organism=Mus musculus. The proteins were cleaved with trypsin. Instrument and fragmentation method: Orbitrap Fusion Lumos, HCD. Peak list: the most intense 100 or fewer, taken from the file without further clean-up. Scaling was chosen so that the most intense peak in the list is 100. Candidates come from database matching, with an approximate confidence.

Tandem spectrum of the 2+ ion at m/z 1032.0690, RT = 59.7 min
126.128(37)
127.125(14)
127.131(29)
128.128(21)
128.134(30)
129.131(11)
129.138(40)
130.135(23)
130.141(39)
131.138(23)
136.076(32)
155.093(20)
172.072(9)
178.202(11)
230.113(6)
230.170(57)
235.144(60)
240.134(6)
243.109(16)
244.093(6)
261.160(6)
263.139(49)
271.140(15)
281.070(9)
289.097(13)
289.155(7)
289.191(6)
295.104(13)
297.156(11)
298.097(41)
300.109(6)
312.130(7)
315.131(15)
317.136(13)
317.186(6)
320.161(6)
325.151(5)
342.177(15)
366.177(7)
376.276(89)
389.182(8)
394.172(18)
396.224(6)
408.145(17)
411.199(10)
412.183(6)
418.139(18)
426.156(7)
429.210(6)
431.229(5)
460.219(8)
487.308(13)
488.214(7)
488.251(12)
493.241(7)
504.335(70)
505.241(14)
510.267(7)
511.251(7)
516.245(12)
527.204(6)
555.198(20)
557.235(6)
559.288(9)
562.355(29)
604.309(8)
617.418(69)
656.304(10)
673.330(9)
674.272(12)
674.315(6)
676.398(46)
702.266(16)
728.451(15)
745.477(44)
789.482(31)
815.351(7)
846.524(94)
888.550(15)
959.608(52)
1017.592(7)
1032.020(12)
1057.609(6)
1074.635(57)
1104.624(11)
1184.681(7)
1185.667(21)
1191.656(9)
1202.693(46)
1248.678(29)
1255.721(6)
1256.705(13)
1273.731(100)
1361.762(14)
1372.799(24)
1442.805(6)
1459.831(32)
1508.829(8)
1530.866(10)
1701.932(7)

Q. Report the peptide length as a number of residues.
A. 17 amino acid residues.

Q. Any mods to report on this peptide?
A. Yes, this peptide has a TMT 6/10/11-plex tag on K17.

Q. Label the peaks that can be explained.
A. y1 376.276, y2 504.335, y3 617.418, y4 745.477, y5 846.524, y6 959.608, y7 1074.635, y8 1202.693, y9 1273.731, y10 1372.799, y11 1459.831, y12 1530.866, y14 1701.932, b2 263.139, b6 604.309, y2-NH3 487.308, y4-NH3 728.451, y7-NH3 1057.609, y8-H2O 1184.681, y8-NH3 1185.667, y9-H2O 1255.721, y9-NH3 1256.705, y11-NH3 1442.805, b5-NH3 516.245, b7-H2O 673.330, b7-NH3 674.315, a2 235.144, internal-GN 172.072, internal-TQ 230.113, internal-GNA 243.109, internal-QD 244.093, internal-VGN 271.140, internal-AQD 315.131, internal-YVG 320.161, internal-VGNA 342.177, Imm-Y 136.076, tag ion 230.170, reporter ion 126.128, reporter ion 127.125, reporter ion 127.131, reporter ion 128.128, reporter ion 128.134, reporter ion 129.131, reporter ion 129.138, reporter ion 130.135, reporter ion 130.141, reporter ion 131.138

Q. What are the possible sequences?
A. VYVGNASVAQDITQLQK(tmt)
Assignment confidence: 99%